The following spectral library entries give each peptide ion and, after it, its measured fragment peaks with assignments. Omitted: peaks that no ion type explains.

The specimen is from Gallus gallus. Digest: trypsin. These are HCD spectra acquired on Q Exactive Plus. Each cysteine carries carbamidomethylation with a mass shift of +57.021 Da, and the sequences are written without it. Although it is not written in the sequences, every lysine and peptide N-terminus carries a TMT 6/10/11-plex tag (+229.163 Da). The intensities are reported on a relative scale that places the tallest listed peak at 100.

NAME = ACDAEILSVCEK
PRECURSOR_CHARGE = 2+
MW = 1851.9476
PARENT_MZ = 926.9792
m/z | Relative intensity (%) | assignment
:-: | :-: | :-:
230.170 | 100 | intact tag
273.211 | 14 | a1
301.207 | 25 | b1
376.275 | 40 | y1
433.244 | 6 | a2
461.236 | 8 | b2
505.315 | 17 | y2
576.265 | 74 | b3
647.304 | 10 | b4
665.354 | 47 | y3
748.352 | 9 | a5
764.411 | 13 | y4
776.344 | 74 | b5
851.448 | 36 | y5
889.429 | 40 | b6
917.971 | 9 | p-H2O²⁺
918.474 | 18 | p-NH3²⁺
964.536 | 28 | y6
1002.504 | 21 | b7
1071.527 | 12 | b8-H2O
1077.609 | 13 | y7
1089.540 | 19 | b8
1170.597 | 9 | b9-H2O
1188.601 | 7 | b9
1206.646 | 9 | y8
1277.700 | 20 | y9
//
Certainty: 0.99

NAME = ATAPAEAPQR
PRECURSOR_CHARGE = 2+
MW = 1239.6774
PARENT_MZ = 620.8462
m/z | Relative intensity (%) | assignment
:-: | :-: | :-:
169.098 | 8 | internal AP
175.119 | 52 | y1
198.124 | 8 | internal PQ-CO
226.118 | 28 | internal PQ
230.170 | 59 | intact tag
273.212 | 25 | a1
286.150 | 10 | y2-NH3
301.207 | 50 | b1
374.261 | 10 | a2
383.202 | 57 | y3-NH3
400.231 | 17 | y3
402.255 | 55 | b2
445.297 | 15 | a3
454.244 | 15 | y4-NH3
471.268 | 100 | y4
473.292 | 53 | b3
612.337 | 18 | p-NH3²⁺
641.385 | 18 | b5
742.426 | 18 | a6
768.398 | 54 | y7
770.425 | 78 | b6
839.436 | 22 | y8
841.457 | 59 | b7
940.480 | 40 | y9
//
Certainty: 0.99

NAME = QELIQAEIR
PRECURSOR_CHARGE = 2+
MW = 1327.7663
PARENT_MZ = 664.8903
m/z | Relative intensity (%) | assignment
:-: | :-: | :-:
101.071 | 6 | imm. Q
102.055 | 8 | imm. E
157.108 | 4 | y1-H2O
158.092 | 17 | y1-NH3
175.119 | 74 | y1
200.103 | 5 | internal QA
201.086 | 6 | internal AE
230.169 | 49 | intact tag
242.150 | 8 | internal IQ
271.176 | 19 | y2-NH3
288.203 | 100 | y2
329.146 | 7 | internal QAE
330.234 | 16 | a1
358.229 | 31 | b1
442.233 | 5 | internal IQAE
459.275 | 6 | a2
487.270 | 44 | b2
600.355 | 68 | b3
616.345 | 7 | y5
656.376 | 21 | p-NH3²⁺
713.437 | 54 | b4
729.423 | 12 | y6
813.505 | 5 | a5
841.500 | 31 | b5
842.508 | 31 | y7
912.534 | 35 | b6
971.552 | 31 | y8
1013.588 | 5 | a7
1041.574 | 53 | b7
//
Certainty: 0.99